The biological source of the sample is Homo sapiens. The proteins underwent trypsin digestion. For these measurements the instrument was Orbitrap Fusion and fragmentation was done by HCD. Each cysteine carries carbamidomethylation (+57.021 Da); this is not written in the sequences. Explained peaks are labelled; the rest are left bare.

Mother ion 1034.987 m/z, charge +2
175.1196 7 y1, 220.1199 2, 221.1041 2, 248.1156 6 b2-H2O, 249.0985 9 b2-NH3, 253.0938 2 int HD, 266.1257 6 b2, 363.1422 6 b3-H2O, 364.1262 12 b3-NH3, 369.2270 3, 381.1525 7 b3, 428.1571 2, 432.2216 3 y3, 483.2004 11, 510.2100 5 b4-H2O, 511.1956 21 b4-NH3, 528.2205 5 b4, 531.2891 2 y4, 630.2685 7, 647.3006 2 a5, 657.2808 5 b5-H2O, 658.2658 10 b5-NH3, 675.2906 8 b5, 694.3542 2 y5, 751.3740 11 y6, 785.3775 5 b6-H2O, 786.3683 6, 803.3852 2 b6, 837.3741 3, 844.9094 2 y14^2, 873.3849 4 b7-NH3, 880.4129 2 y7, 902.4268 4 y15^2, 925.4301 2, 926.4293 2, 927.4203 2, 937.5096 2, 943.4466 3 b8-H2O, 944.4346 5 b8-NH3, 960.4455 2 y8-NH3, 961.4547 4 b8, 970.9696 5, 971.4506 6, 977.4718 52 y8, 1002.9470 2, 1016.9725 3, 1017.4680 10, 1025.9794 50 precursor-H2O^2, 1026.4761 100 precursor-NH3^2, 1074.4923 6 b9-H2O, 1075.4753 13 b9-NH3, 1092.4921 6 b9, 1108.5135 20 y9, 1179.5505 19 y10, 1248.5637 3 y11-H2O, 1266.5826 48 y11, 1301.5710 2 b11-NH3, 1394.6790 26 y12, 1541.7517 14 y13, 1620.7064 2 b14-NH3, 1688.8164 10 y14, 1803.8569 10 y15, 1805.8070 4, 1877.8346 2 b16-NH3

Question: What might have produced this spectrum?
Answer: QHDFFKSAMPEGYVQER
Posterior probability: 99%

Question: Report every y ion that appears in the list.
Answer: y1, y3, y4, y5, y6, y7, y8, y9, y10, y11, y12, y13, y14 and y15.

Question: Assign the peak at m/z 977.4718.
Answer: That's y8 at m/z 977.4718, in other words the last 8 residues (PEGYVQER), charge 1+.

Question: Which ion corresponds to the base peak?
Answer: The ion precursor-NH3^2 gives the peak at m/z 1026.4761; it corresponds to the whole peptide after loss of ammonia.